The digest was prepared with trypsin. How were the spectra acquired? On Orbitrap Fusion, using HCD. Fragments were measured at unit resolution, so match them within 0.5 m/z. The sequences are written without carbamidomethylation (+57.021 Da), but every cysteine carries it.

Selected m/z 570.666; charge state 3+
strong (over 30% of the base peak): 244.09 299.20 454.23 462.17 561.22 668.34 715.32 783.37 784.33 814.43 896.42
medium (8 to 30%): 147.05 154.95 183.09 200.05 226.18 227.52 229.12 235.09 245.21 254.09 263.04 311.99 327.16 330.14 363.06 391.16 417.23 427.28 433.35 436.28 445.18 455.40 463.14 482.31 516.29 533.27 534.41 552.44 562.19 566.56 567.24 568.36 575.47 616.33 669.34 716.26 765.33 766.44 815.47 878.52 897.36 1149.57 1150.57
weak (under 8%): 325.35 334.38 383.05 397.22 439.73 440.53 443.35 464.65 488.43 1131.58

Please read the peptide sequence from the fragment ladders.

Precursor m/z 570.666 at 3+ works out to 1708.976 Da neutral mass.

y series from the C-terminal end, starting value H2O + H+ (19.018):
y1 147.05: +128.03 = K/Q
y2 244.09: +97.04 = P
y4 454.23: +210.14 = a gap that could be L/I + P
y5 567.24: +113.01 = L/I
y6 668.34: +101.10 = T
y7 783.37: +115.03 = D
y8 896.42: +113.05 = L/I
y? 1149.57: +253.15 = a gap that could be P + R
The last y ion falls 560.41 short of MH+, which corresponds to an unread stretch

b series, N-terminal end first, starting from the mass of a proton (1.007):
b2 263.04: +262.03 = a gap that could be D + F, or D + M(+15.99), or M + M, or V + Y
b3 391.16: +128.12 = K/Q
b4 462.17: +71.01 = A
b5 561.22: +99.05 = V
b7 715.32: +154.10 = a gap that could be G + P
b8 814.43: +99.11 = V

So far the sequence reads {262.03}(K/Q)AV{154.10}VLDTL{210.14}P(K/Q), with masses in place of the unread parts. L stands for leucine or isoleucine, which have the same mass.

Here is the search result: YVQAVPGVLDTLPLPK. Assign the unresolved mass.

Gap 262.03 -> YV (262.132)
Gap 154.10 -> PG (154.074)
Gap 210.14 -> PL (210.137)
Calculated mass 1708.976 Da; observed 1708.976 Da.

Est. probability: 0.99
What each peak is:
| m/z | ion |
|---|---|
| 783.37 | y7 |
| 454.23 | y4 |
| 244.09 | y2 |
| 462.17 | b4 |
| 561.22 | b5 |
| 668.34 | y6 |
| 896.42 | y8 |
| 715.32 | b7 |
| 784.33 | y7 isotope |
| 814.43 | b8 |
| 235.09 | a2 |
| 897.36 | y8 isotope |
| 575.47 | y11²⁺ |
| 533.27 | a5 |
| 562.19 | b5 isotope |
| 391.16 | b3 |
| 669.34 | y6 isotope |
| 463.14 | b4 isotope |
| 567.24 | y5 |
| 263.04 | b2 |
| 716.26 | b7 isotope |
| 1149.57 | y11 |
| 455.40 | y4 isotope |
| 363.06 | a3 |
| 445.18 | b4-NH3 |
| 147.05 | y1 |
| 436.28 | y4-H2O |
| 568.36 | y5 isotope |
| 815.47 | b8 isotope |
| 439.73 | y8-H2O²⁺ |
| 1131.58 | y11-H2O |
| 464.65 | b9²⁺ |